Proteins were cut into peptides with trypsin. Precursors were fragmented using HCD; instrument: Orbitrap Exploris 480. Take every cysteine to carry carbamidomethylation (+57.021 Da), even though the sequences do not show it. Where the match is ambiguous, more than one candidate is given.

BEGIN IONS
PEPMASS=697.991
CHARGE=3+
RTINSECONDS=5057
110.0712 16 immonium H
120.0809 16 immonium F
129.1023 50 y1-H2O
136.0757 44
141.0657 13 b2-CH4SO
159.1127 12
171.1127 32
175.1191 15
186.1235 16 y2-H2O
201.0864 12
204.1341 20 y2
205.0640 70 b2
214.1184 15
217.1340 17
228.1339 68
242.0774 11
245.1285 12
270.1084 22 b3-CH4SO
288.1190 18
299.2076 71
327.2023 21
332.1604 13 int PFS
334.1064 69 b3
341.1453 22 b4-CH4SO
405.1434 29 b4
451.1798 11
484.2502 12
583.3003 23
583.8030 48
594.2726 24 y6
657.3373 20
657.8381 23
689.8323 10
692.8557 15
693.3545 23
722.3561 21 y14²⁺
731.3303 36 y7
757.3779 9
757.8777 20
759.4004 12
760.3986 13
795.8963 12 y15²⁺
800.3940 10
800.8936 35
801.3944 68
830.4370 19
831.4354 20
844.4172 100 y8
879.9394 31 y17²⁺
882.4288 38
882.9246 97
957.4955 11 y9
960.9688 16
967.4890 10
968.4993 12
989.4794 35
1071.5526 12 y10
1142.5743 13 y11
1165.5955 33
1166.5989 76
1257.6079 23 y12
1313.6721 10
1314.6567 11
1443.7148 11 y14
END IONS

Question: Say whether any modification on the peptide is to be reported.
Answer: Yes, this peptide has oxidation on M1.

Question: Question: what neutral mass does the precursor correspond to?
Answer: Using (m/z − 1.00728) × 3, the mass is 2090.951 Da.

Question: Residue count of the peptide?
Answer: It has 20 residues.

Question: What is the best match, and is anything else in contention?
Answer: M[Oxidation]GEAPFSVDANLLHSSSEGK, near certain
Looks chimeric with: LGGVYSEAFPTHAEALEAAR [z=3] - b2 171.1127, y1 175.1191, b3 228.1339, b4 327.2023, y7 759.4004, y8 830.4370, y9 967.4890, y11 1165.5955